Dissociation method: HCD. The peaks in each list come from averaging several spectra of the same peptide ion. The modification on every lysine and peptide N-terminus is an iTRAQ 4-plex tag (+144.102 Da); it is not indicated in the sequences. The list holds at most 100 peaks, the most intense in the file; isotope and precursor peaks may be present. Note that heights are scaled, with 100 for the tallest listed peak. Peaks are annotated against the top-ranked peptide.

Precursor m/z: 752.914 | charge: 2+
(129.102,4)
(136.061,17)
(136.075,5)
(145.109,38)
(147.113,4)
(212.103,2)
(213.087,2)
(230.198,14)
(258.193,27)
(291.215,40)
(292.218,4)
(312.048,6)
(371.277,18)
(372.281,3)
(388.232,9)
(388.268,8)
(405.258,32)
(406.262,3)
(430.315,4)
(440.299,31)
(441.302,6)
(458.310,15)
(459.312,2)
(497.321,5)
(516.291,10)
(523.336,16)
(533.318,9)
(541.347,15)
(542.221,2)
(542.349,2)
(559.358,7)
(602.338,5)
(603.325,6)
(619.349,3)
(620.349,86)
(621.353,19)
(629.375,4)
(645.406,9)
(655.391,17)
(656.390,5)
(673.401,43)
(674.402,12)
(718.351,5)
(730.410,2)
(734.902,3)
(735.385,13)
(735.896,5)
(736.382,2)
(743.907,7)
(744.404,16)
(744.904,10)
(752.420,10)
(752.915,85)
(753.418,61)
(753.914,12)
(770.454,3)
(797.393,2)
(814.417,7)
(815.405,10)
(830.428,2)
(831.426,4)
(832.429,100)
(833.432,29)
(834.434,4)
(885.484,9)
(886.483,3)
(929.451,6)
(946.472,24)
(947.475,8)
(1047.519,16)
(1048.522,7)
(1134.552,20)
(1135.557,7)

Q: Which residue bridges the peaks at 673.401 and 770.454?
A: Difference 97.053, in line with proline (P) (residue mass 97.053).

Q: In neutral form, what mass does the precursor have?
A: Neutral mass = 2 × (m/z − 1.00728) = 1503.813 Da.

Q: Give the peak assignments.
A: y1 +K 291.215; y2 +N 405.258; y3 +Q 533.318; y4 +S 620.349; y6 +PD 832.429; y7 +N 946.472; y8 +T 1047.519; y9 +S 1134.552; b1 +L 258.193; b2 +L 371.277; b3 +S 458.310; b4 +T 559.358; b5 +N 673.401; b6 +P 770.454; b7 +D 885.484; y2-NH3 388.232; y3-NH3 516.291; y4-H2O 602.338; y4-NH3 603.325; y5-NH3 718.351; y6-H2O 814.417; y6-NH3 815.405; y7-NH3 929.451; b3-H2O 440.299; b4-H2O 541.347; b5-H2O 655.391; a1 230.198; a3 430.315; a5 645.406; precursor-H2O(2+) 743.907; precursor-NH3(2+) 744.404; precursor(2+) 752.915; NP internal 212.103; PD internal 213.087; PDSQN internal 542.221; whole tag 145.109; y1 13C 292.218; b2 13C 372.281; y2 13C 406.262; b3-H2O 13C 441.302; b3 13C 459.312; b4-H2O 13C 542.349; y4 13C 621.353; b5-H2O 13C 656.390; b5 13C 674.402; precursor-NH3(2+) 13C 744.904; precursor(2+) 13C 753.418; precursor(2+) 13C2 753.914; y6 13C 833.432; y6 13C2 834.434; b7 13C 886.483; y7 13C 947.475; y8 13C 1048.522; y9 13C 1135.557

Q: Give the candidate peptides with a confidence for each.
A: {"LLSTNPDSQNK": "99%"}

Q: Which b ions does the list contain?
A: b1, b2, b3, b4, b5, b6 and b7.